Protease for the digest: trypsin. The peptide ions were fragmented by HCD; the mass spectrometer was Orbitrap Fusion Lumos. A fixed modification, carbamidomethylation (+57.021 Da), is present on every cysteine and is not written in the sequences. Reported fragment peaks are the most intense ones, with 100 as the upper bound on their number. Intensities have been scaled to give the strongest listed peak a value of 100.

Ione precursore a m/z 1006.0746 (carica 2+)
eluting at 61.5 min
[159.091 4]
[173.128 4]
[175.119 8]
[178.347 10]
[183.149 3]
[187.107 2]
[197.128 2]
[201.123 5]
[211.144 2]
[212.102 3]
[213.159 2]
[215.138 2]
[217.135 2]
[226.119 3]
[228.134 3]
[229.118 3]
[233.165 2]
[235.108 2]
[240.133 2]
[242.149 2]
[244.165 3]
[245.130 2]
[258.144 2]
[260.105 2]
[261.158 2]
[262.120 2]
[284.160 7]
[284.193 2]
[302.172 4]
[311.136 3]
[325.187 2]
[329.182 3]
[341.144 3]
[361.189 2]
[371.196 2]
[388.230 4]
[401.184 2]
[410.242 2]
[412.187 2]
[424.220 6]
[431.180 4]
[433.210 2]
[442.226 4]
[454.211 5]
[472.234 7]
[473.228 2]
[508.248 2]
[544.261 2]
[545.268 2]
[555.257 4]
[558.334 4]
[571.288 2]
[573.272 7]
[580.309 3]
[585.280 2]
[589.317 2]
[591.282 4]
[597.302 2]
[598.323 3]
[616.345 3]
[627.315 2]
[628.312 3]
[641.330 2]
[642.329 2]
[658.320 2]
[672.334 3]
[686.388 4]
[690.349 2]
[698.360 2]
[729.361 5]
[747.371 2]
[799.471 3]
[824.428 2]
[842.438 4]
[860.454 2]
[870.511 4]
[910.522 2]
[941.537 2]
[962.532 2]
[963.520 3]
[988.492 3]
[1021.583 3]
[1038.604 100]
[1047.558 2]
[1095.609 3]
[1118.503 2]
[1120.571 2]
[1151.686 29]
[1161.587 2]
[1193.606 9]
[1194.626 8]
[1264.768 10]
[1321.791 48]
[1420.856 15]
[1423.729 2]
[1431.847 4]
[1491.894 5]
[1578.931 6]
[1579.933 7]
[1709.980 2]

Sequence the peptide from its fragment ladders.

The precursor appears at m/z 1006.0746 with charge 2+; its neutral mass is 2010.135 Da.

y series, read from the C-terminus, beginning at water plus a proton (19.018):
y1 175.119: +156.101 = R
y3 388.230: +213.111 = a gap (could be G + R, or N + V, in either order)
y5 558.334: +170.104 = a gap (could be A + V, or G + L/I, in either order)
y6 686.388: +128.054 = Q
y7 799.471: +113.083 = L/I
y8 870.511: +71.040 = A
y9 941.537: +71.026 = A
y10 1038.604: +97.067 = P
y11 1151.686: +113.082 = L/I
y12 1264.768: +113.082 = L/I
y13 1321.791: +57.023 = G
y14 1420.856: +99.065 = V
y15 1491.894: +71.038 = A
y16 1578.931: +87.037 = S
y17 1709.980: +131.049 = M
What is left from the last y ion to MH+: 301.16 = a stretch that the mass alone does not identify

b ions read from the N-terminal end; the starting point is a proton (1.007):
b? 302.172: +301.165 = a stretch that the mass alone does not identify
b? 433.210: +131.038 = M
b? 591.282: +158.072 = a gap (could be A + S, or G + T, in either order)
b? 690.349: +99.067 = V
b? 747.371: +57.022 = G
b? 860.454: +113.083 = L/I

These steps get as far as <301.165>MSAVGLLPAALQ<170.104><213.111>R, leaving the gaps open. Each L may be isoleucine.

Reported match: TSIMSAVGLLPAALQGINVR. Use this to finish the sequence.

The gap of 301.165 is TSI, calculated 301.164.
The gap of 170.104 is GI, calculated 170.106.
The gap of 213.111 is NV, calculated 213.111.
The whole peptide comes to 2010.130 Da, against 2010.135 measured.

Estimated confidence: 99%
Peak identities:
173.128  int(SI-CO)
175.119  y1
183.149  int(LP-CO)
201.123  int(SI)
211.144  int(LP)
217.135  int(IM-CO)
228.134  int(IN)
240.133  int(PAA)
242.149  int(LQ)
245.130  int(IM)
258.144  int(SAV)
284.160  b3-H2O
302.172  b3
388.230  y3
433.210  b4
558.334  y5
573.272  b6-H2O
591.282  b6
672.334  b7-H2O
686.388  y6
690.349  b7
729.361  b8-H2O
747.371  b8
799.471  y7
842.438  b9-H2O
860.454  b9
870.511  y8
941.537  y9
1021.583  y10-NH3
1038.604  y10
1151.686  y11
1264.768  y12
1321.791  y13
1420.856  y14
1491.894  y15
1578.931  y16
1579.933  y16 M+1
1709.980  y17